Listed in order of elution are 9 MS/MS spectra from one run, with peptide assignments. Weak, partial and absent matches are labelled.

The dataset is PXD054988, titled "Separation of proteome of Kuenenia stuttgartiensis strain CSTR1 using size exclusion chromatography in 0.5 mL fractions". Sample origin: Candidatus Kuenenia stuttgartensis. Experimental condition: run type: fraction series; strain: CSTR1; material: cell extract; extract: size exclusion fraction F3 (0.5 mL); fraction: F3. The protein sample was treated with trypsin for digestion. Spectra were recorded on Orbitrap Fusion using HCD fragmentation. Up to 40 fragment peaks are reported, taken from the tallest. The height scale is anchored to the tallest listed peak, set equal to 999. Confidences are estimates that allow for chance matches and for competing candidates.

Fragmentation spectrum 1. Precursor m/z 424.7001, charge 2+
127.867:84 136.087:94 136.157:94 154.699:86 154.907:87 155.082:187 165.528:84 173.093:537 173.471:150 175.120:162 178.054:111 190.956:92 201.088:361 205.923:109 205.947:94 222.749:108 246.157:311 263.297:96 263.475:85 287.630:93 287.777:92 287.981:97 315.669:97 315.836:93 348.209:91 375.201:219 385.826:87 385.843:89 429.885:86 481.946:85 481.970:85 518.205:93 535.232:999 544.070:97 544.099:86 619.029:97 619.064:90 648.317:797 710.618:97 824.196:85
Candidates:
1. AEIC(cam)EAR | 0.99
Molecular formula: C33H57N11O13S; Monoisotopic mass: 847.3858 Da; Bonds covered: 5 of 6; Protein match: DNA-directed RNA polymerase subunit beta' (rpoC, Q1Q127); Position in protein: 1118-1124; Taxon: Kuenenia stuttgartiensis
Annotation: 535.23 is y4 | 648.32 is y5 | 173.09 is a2 | 201.09 is b2 | 246.16 is y2 | 375.20 is y3 | 175.12 is y1 | 518.21 is y4-NH3

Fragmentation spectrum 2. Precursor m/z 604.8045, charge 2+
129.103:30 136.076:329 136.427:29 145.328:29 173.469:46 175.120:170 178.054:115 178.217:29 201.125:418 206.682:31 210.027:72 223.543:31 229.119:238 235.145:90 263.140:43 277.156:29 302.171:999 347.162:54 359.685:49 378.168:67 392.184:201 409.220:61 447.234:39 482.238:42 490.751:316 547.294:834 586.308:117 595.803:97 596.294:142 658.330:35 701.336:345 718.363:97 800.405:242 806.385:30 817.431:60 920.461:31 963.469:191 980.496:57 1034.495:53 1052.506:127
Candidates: unassigned

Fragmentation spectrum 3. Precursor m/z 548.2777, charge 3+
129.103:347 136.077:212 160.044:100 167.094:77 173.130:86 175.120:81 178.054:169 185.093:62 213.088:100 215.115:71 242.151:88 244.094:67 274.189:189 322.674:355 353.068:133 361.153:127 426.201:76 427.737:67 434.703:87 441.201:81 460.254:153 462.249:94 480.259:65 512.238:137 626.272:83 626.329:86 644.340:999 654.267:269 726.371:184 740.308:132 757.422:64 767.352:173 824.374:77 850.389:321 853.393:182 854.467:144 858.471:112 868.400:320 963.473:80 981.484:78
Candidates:
1. (cam)-EGGYAHITLPSGEVR | 0.40
2. EGGYAH(cam)ITLPSGEVR | 0.30
Too few site-determining ions to place the modification firmly.
Annotation for the leading candidate: 644.34 is y6 | 322.67 is y6++ | 868.40 is b8-H2O | 654.27 is b6-H2O | 136.08 is Y immonium | 274.19 is y2 | 767.35 is b7-H2O | 460.25 is y4 | 858.47 is y8 | 434.70 is b8-H2O++ | 626.33 is y6-H2O | 175.12 is y1 | 981.48 is b9-H2O | 244.09 is b2 | 757.42 is y7 | 185.09 is internal PS

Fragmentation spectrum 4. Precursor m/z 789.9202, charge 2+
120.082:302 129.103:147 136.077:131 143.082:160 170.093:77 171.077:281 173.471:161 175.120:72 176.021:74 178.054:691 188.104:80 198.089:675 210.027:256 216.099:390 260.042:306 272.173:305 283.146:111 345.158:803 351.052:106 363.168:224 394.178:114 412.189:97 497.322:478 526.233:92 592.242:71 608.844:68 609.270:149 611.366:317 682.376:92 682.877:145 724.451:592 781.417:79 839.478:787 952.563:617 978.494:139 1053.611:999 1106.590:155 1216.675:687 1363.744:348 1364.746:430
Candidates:
1. (cam)-GTFYTIDLNPKPR | 0.70
Annotation: 1053.61 is y9 | 345.16 is b3-H2O | 839.48 is y7 | 1216.68 is y10 | 198.09 is b2-H2O | 952.56 is y8 | 724.45 is y6 | 497.32 is y4 | 1364.75 is y11 M+1 | 216.10 is b2 | 1363.74 is y11 | 611.37 is y5 | 272.17 is y2 | 120.08 is F immonium | 363.17 is b3 | 609.27 is b5-H2O | 682.88 is y11++ M+1 | 136.08 is Y immonium | 394.18 is internal TFY-H2O | 412.19 is internal TFY | 526.23 is b4 | 682.38 is y11++ | 188.10 is a2 | 175.12 is y1 | 608.84 is y10++

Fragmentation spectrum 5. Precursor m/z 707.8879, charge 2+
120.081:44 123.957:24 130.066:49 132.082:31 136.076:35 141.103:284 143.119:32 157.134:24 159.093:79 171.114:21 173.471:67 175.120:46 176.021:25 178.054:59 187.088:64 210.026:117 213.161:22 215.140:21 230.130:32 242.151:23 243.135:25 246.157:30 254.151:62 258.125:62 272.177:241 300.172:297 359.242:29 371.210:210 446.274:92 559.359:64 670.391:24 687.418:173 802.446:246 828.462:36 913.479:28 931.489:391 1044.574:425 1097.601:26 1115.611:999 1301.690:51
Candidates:
1. IWALEDQLSLAR | 0.99
Molecular formula: C64H103N17O19; Monoisotopic mass: 1413.7616 Da; Bonds covered: 11 of 11; Protein match: Uncharacterized protein (KsCSTR_14590, Q1Q1C8); Position in protein: 122-133; Taxon: Kuenenia stuttgartiensis
Annotation: 1115.61 is y10 | 1044.57 is y9 | 931.49 is y8 | 300.17 is b2 | 802.45 is y7 | 272.18 is a2 | 371.21 is b3 | 687.42 is y6 | 446.27 is y4 | 159.09 is W immonium | 559.36 is y5 | 258.13 is internal WA | 1301.69 is y11 | 175.12 is y1 | 230.13 is internal WA-CO | 246.16 is y2 | 359.24 is y3 | 913.48 is y8-H2O | 1097.60 is y10-H2O | 243.14 is internal LE | 670.39 is y6-NH3 | 242.15 is internal QL | 215.14 is internal LE-CO

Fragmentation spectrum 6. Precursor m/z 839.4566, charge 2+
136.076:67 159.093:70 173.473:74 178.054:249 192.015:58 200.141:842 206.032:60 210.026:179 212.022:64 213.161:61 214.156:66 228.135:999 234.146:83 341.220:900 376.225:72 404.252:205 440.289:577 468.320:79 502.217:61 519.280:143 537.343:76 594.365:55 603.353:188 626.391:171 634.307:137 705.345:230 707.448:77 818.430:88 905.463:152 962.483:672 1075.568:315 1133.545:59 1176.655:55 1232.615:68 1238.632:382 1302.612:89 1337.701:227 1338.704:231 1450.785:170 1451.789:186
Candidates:
1. (cam)-AVIVYLGSIADDGLSK | 0.75
Annotation: 228.14 is b2 | 341.22 is b3 | 200.14 is a2 | 962.48 is y10 | 440.29 is b4 | 1238.63 is y12 | 1075.57 is y11 | 1338.70 is y13 M+1 | 705.35 is y7 | 1337.70 is y13 | 404.25 is y4 | 603.35 is b5 | 1451.79 is y14 M+1 | 1450.79 is y14 | 905.46 is y9 | 519.28 is y5 | 634.31 is y6 | 818.43 is y8 | 234.15 is y2 | 376.23 is internal IVY | 136.08 is Y immonium | 213.16 is internal VI

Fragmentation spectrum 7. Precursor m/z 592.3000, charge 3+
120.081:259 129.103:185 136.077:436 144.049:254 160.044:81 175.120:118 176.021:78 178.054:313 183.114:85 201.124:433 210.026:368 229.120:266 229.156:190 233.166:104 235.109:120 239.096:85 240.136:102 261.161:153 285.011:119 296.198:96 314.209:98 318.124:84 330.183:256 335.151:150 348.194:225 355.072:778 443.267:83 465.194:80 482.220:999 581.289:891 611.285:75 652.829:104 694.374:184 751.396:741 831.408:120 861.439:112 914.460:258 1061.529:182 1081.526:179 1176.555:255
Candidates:
1. IDIEKDFYGLVFC(cam)R | 0.99
Molecular formula: C82H123N19O23S; Monoisotopic mass: 1773.8760 Da; Bonds covered: 12 of 13
Annotation: 482.22 is y3 | 581.29 is y4 | 751.40 is y6 | 136.08 is Y immonium | 201.12 is a2 | 229.12 is b2 | 120.08 is F immonium | 914.46 is y7 | 1176.56 is y9 | 694.37 is y5 | 1061.53 is y8 | 1081.53 is b9 | 335.15 is y2 | 831.41 is y13++ | 175.12 is y1 | 861.44 is b7 | 652.83 is y10++ | 314.21 is a3 | 318.12 is y2-NH3 | 465.19 is y3-NH3

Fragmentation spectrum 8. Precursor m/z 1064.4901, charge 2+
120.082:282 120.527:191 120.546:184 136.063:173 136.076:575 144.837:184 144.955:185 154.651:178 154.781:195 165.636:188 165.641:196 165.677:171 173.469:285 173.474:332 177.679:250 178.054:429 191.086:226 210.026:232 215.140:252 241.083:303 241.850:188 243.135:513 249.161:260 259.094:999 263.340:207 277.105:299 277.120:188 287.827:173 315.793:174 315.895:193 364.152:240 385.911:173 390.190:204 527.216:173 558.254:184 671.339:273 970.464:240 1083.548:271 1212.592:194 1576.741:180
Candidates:
1. DKNEALNNAIESFEYIEE | 0.90
Molecular formula: C92H138N22O36; Monoisotopic mass: 2126.9644 Da; Bonds covered: 7 of 17
Annotation: 259.09 is y2-H2O | 136.08 is Y immonium | 277.11 is y2 | 120.08 is F immonium | 671.34 is b6 | 1083.55 is b10 | 970.46 is b9 | 364.15 is internal ESF | 390.19 is y3 | 1212.59 is b11 | 558.25 is b5 | 527.22 is internal SFEY

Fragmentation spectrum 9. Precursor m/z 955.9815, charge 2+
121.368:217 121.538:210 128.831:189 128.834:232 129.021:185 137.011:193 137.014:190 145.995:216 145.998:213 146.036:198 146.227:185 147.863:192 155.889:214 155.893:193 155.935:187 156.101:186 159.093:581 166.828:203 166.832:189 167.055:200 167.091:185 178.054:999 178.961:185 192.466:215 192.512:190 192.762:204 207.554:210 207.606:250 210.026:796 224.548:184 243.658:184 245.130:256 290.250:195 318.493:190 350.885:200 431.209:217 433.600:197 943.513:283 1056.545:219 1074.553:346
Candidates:
1. IITSGIEGTAMPFWSTIS | 0.55
Annotation: 159.09 is W immonium | 1074.55 is b11 | 943.51 is b10 | 1056.55 is b11-H2O